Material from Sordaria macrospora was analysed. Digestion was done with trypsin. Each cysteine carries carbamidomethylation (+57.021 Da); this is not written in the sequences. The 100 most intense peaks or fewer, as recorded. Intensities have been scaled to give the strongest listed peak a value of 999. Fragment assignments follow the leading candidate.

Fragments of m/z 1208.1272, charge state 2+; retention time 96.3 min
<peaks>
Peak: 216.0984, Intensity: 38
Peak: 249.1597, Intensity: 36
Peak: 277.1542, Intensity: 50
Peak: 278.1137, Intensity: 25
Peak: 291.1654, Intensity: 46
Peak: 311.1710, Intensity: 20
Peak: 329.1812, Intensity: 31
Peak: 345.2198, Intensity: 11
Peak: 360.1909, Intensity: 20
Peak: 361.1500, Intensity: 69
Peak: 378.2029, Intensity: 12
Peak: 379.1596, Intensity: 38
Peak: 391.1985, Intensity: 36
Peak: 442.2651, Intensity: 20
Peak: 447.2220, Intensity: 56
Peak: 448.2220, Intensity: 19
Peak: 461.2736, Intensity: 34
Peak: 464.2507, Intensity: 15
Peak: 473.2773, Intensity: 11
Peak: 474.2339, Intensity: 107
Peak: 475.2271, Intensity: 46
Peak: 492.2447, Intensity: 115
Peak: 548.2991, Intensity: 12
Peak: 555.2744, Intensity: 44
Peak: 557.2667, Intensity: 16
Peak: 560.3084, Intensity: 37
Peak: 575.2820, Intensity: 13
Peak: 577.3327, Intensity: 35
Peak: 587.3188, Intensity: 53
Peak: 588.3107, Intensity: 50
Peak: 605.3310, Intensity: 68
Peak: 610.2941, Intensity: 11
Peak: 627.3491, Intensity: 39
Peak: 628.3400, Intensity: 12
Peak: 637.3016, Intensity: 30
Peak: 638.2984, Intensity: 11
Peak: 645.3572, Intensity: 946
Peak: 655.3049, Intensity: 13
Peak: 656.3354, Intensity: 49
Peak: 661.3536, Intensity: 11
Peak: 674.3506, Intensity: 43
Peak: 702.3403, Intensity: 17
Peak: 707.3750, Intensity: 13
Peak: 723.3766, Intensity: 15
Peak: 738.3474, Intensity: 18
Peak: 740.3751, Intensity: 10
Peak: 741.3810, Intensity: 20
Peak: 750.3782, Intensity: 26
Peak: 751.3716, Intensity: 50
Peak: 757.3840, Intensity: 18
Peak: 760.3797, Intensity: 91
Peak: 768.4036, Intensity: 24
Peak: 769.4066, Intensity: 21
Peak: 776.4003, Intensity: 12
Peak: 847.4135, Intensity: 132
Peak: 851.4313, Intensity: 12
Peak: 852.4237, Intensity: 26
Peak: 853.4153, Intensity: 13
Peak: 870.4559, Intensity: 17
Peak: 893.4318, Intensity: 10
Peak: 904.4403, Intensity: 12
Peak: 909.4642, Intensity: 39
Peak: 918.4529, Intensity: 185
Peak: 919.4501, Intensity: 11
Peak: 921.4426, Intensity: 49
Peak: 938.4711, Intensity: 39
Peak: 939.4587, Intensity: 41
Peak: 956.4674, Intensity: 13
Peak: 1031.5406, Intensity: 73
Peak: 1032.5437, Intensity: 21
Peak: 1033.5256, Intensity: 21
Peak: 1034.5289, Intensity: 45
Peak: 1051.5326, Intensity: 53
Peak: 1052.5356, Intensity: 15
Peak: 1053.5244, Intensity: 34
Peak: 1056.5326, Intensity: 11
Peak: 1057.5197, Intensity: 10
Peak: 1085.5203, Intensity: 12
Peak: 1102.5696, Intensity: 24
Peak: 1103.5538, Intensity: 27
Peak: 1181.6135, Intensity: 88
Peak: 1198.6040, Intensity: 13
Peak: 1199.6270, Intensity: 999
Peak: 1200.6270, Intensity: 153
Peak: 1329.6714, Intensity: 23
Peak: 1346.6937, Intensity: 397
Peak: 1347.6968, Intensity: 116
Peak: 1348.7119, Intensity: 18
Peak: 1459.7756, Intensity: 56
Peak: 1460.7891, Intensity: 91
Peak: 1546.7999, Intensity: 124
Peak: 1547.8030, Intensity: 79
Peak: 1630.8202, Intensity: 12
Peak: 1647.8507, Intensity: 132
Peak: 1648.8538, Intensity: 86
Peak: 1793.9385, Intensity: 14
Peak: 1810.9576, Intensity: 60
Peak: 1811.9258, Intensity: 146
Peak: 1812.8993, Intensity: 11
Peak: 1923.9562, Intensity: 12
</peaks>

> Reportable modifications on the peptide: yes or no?
No, none to report.

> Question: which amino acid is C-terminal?
K, lysine.

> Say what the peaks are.
  216.0984 internal NT
  249.1597 a2
  277.1542 b2
  278.1137 internal YN
  291.1654 y3
  311.1710 internal NTL-H2O
  329.1812 internal NTL
  360.1909 internal TLY-H2O
  361.1500 internal YNT-H2O
  378.2029 internal TLY
  379.1596 internal YNT
  391.1985 b3
  461.2736 y5
  464.2507 a4
  474.2339 b4-H2O
  475.2271 b4-NH3
  492.2447 b4
  548.2991 y6
  555.2744 internal PALASD
  577.3327 a5
  587.3188 b5-H2O
  588.3107 b5-NH3
  605.3310 b5
  627.3491 y7-H2O
  628.3400 y7-NH3
  645.3572 y7
  750.3782 b6-H2O
  751.3716 b6-NH3
  760.3797 y8
  768.4036 b6
  769.4066 b6 M+1
  847.4135 y9
  851.4313 b7-H2O
  852.4237 b7-NH3
  918.4529 y10
  919.4501 y10 M+1
  938.4711 b8-H2O
  939.4587 b8-NH3
  956.4674 b8
  1031.5406 y11
  1032.5437 y11 M+1
  1051.5326 b9-H2O
  1052.5356 b9-H2O M+1
  1102.5696 y12
  1181.6135 y13-H2O
  1198.6040 b10-H2O
  1199.6270 y13
  1200.6270 y13 M+1
  1329.6714 y14-NH3
  1346.6937 y14
  1347.6968 y14 M+1
  1348.7119 y14 M+2
  1459.7756 y15
  1460.7891 y15 M+1
  1546.7999 y16
  1547.8030 y16 M+1
  1630.8202 y17-NH3
  1647.8507 y17
  1648.8538 y17 M+1
  1810.9576 y18

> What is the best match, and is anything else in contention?
IYNTLYTSLFPALASDPSGLGSK
Conf.: confident, 99%
Could also be: none